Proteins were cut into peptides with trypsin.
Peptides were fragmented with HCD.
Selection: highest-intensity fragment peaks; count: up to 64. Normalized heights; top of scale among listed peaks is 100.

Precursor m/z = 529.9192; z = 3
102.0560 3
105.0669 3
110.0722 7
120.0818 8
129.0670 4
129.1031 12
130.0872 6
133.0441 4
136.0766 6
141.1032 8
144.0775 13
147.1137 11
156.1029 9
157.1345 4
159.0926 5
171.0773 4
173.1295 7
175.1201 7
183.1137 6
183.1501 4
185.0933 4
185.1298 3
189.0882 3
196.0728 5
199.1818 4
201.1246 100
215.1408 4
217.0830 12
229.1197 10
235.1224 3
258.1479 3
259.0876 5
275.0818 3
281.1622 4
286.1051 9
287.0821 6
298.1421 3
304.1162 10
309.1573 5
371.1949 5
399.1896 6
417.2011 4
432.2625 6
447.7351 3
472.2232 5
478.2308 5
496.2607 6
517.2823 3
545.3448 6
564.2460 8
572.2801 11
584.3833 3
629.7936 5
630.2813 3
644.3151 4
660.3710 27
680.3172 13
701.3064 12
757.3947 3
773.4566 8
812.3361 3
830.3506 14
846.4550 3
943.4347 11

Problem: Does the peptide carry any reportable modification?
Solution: Yes, list carbamidomethylation on C10.

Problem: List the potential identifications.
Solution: DITDSLIEHC(cam)QEK 0.99

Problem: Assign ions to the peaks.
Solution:
y1	147.1137
y4	564.2460
y5	701.3064
y6	830.3506
y7	943.4347
y7 2+	472.2232
y9 2+	572.2801
y10 2+	629.7936
y11 2+	680.3172
b2	229.1197
y1-H2O	129.1031
y1-NH3	130.0872
y2-H2O	258.1479
y6-H2O	812.3361
a2	201.1246
int TD-CO	189.0882
int IT	215.1408
int TD	217.0830
int TDS-H2O	286.1051
int TDS	304.1162
int ITDS	417.2011
imm. E	102.0560
imm. H	110.0722
imm. C(cam)	133.0441

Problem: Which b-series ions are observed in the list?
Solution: b2.

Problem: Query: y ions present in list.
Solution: y1, y4, y5, y6, y7, y9, y10 and y11.

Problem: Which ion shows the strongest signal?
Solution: The ion observed at m/z 201.1246 is a2. It represents the first 2 residues (DI), charge 1+, minus CO.

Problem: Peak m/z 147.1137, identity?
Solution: The peak at m/z 147.1137 belongs to y1, i.e. the last residue (K), charge 1+.